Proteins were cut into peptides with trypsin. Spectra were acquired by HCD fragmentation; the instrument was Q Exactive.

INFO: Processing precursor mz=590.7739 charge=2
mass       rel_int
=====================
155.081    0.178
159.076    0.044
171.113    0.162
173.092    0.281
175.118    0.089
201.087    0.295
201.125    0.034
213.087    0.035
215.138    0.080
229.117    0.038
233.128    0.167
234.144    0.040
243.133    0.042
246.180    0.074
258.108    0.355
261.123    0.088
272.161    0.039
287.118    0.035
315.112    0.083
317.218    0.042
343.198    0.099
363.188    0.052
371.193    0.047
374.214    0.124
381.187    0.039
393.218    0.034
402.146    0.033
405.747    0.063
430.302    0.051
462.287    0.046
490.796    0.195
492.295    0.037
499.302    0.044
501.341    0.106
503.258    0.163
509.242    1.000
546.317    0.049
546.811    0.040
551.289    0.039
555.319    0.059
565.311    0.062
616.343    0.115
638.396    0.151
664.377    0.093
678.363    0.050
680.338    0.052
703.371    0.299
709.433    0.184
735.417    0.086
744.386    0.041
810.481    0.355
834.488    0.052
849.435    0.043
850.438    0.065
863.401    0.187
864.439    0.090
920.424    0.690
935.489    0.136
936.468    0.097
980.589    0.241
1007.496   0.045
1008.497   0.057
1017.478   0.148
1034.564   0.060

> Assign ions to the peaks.
175.118 y1 +R
374.214 y4 +GAA
503.258 y5 +E
616.343 y6 +L
703.371 y7 +S
863.401 y8 +C(cam)
920.424 y9 +G
1017.478 y10 +P
509.242 y10 2+
261.123 b2 +YP
233.128 a2
258.108 internal-EGA
315.112 internal-PGC(cam)
371.193 internal-LEGA
402.146 internal-PGC(cam)S

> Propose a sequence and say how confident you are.
YPGC(cam)SLEGAAR
Confidence in the match: confident, 99%